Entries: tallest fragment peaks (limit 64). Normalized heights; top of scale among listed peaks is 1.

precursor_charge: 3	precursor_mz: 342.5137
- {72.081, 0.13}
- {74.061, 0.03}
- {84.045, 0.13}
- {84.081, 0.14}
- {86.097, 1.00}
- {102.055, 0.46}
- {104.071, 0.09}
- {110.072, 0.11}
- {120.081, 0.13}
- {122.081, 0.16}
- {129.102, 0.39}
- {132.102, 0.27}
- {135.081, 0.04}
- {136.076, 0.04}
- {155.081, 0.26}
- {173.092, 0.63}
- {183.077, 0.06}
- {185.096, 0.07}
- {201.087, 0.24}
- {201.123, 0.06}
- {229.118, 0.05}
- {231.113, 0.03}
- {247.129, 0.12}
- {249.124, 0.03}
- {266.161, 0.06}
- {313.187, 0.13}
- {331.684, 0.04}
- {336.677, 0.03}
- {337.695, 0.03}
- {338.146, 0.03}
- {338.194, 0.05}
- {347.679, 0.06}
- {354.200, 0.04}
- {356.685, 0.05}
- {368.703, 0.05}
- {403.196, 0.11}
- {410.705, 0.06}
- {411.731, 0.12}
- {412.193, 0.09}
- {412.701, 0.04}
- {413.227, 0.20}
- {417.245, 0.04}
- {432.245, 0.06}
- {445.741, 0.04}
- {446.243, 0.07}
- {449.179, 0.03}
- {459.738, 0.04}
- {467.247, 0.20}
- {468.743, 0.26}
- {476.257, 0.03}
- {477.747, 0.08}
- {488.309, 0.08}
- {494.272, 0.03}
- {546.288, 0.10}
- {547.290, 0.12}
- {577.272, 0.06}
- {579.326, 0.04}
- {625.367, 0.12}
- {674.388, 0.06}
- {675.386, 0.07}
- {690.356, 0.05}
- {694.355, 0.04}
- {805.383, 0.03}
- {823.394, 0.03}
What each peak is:
132.10  y1
247.13  y2
488.31  y4
625.37  y5
313.19  y5++
413.23  y7++
477.75  y8++
201.09  b2
229.12  y2-H2O
368.70  y6-H2O++
468.74  y8-H2O++
183.08  b2-H2O
173.09  a2
266.16  int HK
338.15  int AEH
494.27  int HKID
84.05  E-H2O immonium
84.08  K-NH3 immonium
86.10  L/I immonium
102.06  E immonium
110.07  H immonium
Peptide: AEAEHKIDL
Assignment confidence: 99%
Could also be: n/a
Modified residues: none
Calculated monoisotopic mass: 1024.5189 Da
Precursor mass error: +0.3 ppm
Backbone bonds with an ion: 6 of 8
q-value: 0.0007
Species: Homo sapiens
Order not shown by the fragments: A3-E4, K6-I7

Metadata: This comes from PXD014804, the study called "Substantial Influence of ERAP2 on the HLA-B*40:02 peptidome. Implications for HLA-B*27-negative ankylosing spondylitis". Organism: Homo sapiens. Sample details: strain: HMy2.C1R transfected with HLA-B*40:02; material: B lymphoblastoid cells; extract: HLA class I-bound peptides (W6/32 immunoaffinity, acid elution). Digestion enzyme: none used. Fragment spectra were generated by HCD and measured on Q Exactive.